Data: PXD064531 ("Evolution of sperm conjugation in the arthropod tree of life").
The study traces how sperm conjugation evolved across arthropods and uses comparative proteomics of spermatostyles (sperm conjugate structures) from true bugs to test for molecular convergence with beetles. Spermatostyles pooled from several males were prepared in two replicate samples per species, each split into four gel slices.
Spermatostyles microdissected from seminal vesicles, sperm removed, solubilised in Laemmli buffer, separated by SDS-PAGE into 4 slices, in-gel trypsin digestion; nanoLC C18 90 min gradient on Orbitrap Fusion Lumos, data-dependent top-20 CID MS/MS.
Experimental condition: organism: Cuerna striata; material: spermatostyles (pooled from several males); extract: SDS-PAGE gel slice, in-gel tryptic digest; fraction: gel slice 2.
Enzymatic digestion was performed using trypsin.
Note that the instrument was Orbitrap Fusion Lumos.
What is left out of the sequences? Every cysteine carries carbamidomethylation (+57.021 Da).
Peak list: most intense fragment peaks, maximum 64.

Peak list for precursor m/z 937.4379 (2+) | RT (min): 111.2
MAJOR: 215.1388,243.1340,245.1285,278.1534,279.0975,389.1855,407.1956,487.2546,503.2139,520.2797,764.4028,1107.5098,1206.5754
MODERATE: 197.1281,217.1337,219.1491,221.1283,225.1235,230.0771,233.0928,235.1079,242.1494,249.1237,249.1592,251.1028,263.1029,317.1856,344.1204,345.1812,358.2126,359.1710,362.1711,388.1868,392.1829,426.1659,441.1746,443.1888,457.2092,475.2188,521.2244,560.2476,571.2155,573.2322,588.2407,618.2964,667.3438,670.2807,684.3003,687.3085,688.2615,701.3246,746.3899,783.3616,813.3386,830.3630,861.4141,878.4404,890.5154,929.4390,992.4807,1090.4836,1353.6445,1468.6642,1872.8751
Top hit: ELYDFVDNNPFIEMK, confident, 99%
Modified residues: none
Formula: C86H124N18O27S
Monoisotopic mass: 1872.8604 Da
Matched intensity: 80%
Bonds covered: 12 of 14
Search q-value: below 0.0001
Residues the ladder does not order: E1-L2, M14-K15
Ion assignments: 215.1388 (a2) | 217.1337 (PF-CO internal) | 225.1235 (b2-H2O) | 230.0771 (DN internal) | 235.1079 (DF-CO internal) | 243.1340 (b2) | 245.1285 (PF internal) | 251.1028 (YD-CO internal) | 263.1029 (DF internal) | 278.1534 (y2) | 279.0975 (YD internal) | 344.1204 (DNN internal) | 358.2126 (PFI internal) | 359.1710 (NPF internal) | 362.1711 (DFV internal) | 388.1868 (b3-H2O) | 389.1855 (y3-H2O) | 392.1829 (LYD internal) | 407.1956 (y3) | 426.1659 (YDF internal) | 441.1746 (DNNP internal) | 443.1888 (VDNN internal) | 487.2546 (PFIE internal) | 503.2139 (b4-H2O) | 520.2797 (y4) | 521.2244 (b4) | 618.2964 (PFIEM internal) | 667.3438 (y5) | 746.3899 (y6-H2O) | 764.4028 (y6) | 861.4141 (y7-NH3) | 878.4404 (y7) | 992.4807 (y8) | 1090.4836 (y9-NH3) | 1107.5098 (y9) | 1206.5754 (y10) | 1353.6445 (y11) | 1468.6642 (y12)